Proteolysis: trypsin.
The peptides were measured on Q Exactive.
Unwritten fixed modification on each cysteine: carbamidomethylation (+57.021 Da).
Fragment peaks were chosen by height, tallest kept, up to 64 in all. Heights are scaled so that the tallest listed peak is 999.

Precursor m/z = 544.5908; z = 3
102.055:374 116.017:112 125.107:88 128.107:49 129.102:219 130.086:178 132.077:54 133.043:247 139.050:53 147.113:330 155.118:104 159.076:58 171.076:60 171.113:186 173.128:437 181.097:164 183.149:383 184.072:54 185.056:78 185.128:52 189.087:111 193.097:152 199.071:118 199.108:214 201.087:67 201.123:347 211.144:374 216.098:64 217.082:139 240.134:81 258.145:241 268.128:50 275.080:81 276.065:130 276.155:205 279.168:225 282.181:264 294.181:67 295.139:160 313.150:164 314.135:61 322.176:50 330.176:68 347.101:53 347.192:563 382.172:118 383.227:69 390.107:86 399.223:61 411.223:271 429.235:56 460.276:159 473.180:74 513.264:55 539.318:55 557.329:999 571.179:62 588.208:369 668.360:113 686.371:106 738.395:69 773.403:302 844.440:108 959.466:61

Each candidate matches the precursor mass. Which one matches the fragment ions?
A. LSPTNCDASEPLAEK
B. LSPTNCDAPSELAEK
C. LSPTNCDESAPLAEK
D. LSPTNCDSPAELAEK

Option A.

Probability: 99%
Fragment assignments:
ion	m/z
imm(E)	102.055
y_1-H2O	129.102
y_1-NH3	130.086
imm(C(cam))	133.043
y_1	147.113
int AS	159.076
int PT-CO	171.113
a_2	173.128
int PT-H2O	181.097
int PL-CO	183.149
int LA	185.128
int SE-CO	189.087
int SE-H2O	199.071
int PT	199.108
int AE	201.087
b_2	201.123
int PL	211.144
int TN	216.098
int SE	217.082
y_2-H2O	258.145
int NC	275.080
int CD	276.065
y_2	276.155
y_5++	279.168
int PLA	282.181
int PTN-H2O	295.139
int PTN	313.150
int SEP	314.135
int CDA	347.101
y_3	347.192
int NCD	390.107
b_4	399.223
int EPLA	411.223
y_4	460.276
int PTNC	473.180
b_5	513.264
y_5-H2O	539.318
y_5	557.329
int PTNCD	588.208
y_6-H2O	668.360
y_6	686.371
y_7	773.403
y_8	844.440
y_9	959.466